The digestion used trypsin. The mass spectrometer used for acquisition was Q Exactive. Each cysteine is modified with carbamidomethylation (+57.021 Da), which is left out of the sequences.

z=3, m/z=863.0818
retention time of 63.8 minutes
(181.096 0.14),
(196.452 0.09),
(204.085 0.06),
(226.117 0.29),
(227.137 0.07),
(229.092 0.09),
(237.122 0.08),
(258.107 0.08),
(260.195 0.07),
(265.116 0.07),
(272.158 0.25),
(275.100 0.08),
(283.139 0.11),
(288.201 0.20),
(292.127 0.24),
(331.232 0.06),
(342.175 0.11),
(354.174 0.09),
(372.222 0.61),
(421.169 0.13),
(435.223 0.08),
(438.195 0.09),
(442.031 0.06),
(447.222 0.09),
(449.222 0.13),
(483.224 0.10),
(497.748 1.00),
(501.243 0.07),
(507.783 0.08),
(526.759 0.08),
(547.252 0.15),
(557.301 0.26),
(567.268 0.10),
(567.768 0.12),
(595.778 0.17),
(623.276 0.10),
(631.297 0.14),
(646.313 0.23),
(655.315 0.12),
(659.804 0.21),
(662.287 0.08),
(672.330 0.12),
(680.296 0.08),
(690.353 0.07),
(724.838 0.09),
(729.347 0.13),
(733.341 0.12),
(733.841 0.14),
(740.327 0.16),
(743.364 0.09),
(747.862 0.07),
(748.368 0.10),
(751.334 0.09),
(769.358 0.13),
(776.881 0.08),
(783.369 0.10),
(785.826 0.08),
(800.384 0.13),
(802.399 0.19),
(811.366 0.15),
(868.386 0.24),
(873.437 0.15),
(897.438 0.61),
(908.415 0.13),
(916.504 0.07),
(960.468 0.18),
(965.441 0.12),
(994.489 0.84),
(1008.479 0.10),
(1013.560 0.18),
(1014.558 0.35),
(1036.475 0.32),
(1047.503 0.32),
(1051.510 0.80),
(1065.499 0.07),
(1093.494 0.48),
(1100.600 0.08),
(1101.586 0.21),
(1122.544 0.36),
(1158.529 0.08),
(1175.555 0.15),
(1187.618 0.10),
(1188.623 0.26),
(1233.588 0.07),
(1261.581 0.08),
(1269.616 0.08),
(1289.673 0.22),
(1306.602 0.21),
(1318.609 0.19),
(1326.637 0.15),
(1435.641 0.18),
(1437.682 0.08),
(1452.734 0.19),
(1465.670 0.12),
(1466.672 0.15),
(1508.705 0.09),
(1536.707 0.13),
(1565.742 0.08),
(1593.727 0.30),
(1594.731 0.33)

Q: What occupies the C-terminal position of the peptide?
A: It is lysine (K).

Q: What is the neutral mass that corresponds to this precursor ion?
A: 2586.224 Da, from (m/z − 1.00728) × 3.

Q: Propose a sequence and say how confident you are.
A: GAPGDRGEAGPAGPAGFAGPPGADGQPGAK
ID confidence: 99%

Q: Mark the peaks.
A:
| m/z | ion |
|---|---|
| 372.222 | y4 |
| 557.301 | y6 |
| 672.330 | y7 |
| 743.364 | y8 |
| 800.384 | y9 |
| 897.438 | y10 |
| 449.222 | y10^2 |
| 994.489 | y11 |
| 497.748 | y11^2 |
| 1051.510 | y12 |
| 1122.544 | y13 |
| 1269.616 | y14 |
| 1326.637 | y15 |
| 747.862 | y17^2 |
| 226.117 | b3 |
| 283.139 | b4 |
| 740.327 | b8 |
| 811.366 | b9 |
| 868.386 | b10 |
| 965.441 | b11 |
| 483.224 | b11^2 |
| 1036.475 | b12 |
| 1093.494 | b13 |
| 547.252 | b13^2 |
| 595.778 | b14^2 |
| 1261.581 | b15 |
| 631.297 | b15^2 |
| 1318.609 | b16 |
| 659.804 | b16^2 |
| 1465.670 | b17 |
| 733.341 | b17^2 |
| 1536.707 | b18 |
| 1593.727 | b19 |
| 1008.479 | y24-H2O^2 |
| 783.369 | a9 |
| 1065.499 | a13 |
| 1233.588 | a15 |
| 1437.682 | a17 |
| 1565.742 | a19 |
| 258.107 | int(GEA) |
| 354.174 | int(QPGA) |
| 438.195 | int(PPGAD) |
| 501.243 | int(PAGFAG) |
| 733.841 | b17^2 isotope |
| 748.368 | y17^2 isotope |
| 1466.672 | b17 isotope |
| 1594.731 | b19 isotope |

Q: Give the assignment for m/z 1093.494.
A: Peak at m/z 1093.494, assigned b13: the first 13 residues (GAPGDRGEAGPAG), charge 1+.